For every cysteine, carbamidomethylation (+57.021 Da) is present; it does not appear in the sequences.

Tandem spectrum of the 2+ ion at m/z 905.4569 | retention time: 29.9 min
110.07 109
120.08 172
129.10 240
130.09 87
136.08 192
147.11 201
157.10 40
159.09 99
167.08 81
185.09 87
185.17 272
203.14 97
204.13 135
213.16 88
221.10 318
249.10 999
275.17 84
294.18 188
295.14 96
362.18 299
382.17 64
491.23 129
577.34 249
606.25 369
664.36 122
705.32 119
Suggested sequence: (pyro)-QHLEDVEQALSPSVFK
Confidence in the match: near certain
Next best: none
Formula: C81H124N20O27
Monoisotopic mass: 1808.8945 Da
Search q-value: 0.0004
Protein match: Serpin family G member 1 (SERPING1, F7CZW9)
Location: 433-448
Taxon: Equus caballus
Residues the ladder does not order: Q1-H2, E7-L10, P12-V14
Fragment annotation: y1+ (147.11), y2+ (294.18), y5+ (577.34), y6+ (664.36), b2+ (249.10), b3+ (362.18), b4+ (491.23), b5+ (606.25), b6+ (705.32), y1-H2O+ (129.10), y1-NH3+ (130.09), a2+ (221.10), internal-SP-CO (157.10), internal-SP-H2O (167.08), internal-SP (185.09), imm H (110.07), imm F (120.08)

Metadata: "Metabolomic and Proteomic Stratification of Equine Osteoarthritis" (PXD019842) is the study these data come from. Taxon: Equus caballus. The sample: material: synovial fluid; extract: ProteoMiner depleted. Proteins were proteolysed with trypsin. Measurements were performed with Q Exactive as the instrument.